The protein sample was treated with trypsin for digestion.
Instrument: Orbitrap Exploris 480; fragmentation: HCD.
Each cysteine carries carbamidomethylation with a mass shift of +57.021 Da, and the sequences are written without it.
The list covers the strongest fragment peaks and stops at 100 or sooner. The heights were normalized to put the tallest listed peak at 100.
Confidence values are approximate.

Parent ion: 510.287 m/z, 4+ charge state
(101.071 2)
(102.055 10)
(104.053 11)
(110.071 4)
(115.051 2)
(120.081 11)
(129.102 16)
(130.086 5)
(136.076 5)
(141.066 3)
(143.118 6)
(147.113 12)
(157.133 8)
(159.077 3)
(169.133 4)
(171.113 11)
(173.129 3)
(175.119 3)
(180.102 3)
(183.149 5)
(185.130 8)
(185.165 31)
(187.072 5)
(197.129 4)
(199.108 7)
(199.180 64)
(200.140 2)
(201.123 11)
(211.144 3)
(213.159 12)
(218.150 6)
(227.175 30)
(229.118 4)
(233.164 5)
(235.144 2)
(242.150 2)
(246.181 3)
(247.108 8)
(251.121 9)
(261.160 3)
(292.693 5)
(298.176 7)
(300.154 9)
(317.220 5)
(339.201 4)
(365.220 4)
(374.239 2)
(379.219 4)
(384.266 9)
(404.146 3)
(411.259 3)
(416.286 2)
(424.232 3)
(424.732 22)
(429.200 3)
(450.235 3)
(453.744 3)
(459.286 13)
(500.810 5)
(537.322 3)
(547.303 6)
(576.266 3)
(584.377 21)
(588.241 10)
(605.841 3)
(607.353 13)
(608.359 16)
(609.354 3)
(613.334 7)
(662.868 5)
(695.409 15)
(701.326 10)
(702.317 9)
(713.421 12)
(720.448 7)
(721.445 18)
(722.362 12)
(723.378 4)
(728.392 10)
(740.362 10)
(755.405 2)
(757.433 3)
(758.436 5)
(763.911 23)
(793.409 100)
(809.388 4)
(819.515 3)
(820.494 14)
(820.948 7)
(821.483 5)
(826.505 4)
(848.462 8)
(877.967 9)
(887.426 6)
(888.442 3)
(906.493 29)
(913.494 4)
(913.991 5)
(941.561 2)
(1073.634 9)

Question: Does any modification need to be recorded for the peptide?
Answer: No reportable modification.

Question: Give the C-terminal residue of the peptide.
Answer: Lysine [K].

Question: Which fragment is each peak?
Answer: 147.11 [y1 +K], 218.15 [y2 +A], 317.22 [y3 +V], 1073.63 [y10], 537.32 [y10^2], 662.87 [y12^2 +NH], 728.39 [y13^2 +M], 763.91 [y14^2 +A], 547.30 [y15^3 +L], 877.97 [y16^2 +D], 213.16 [b2 +VL], 129.10 [y1-H2O], 130.09 [y1-NH3], 200.14 [y2-H2O], 201.12 [y2-NH3], 185.17 [a2], 300.15 [internal-LAD], 102.06 [imm(E)], 104.05 [imm(M)], 110.07 [imm(H)], 120.08 [imm(F)]

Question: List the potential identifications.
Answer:
1) VLADLAMNHPEAFKAIVAK (confidence 99%)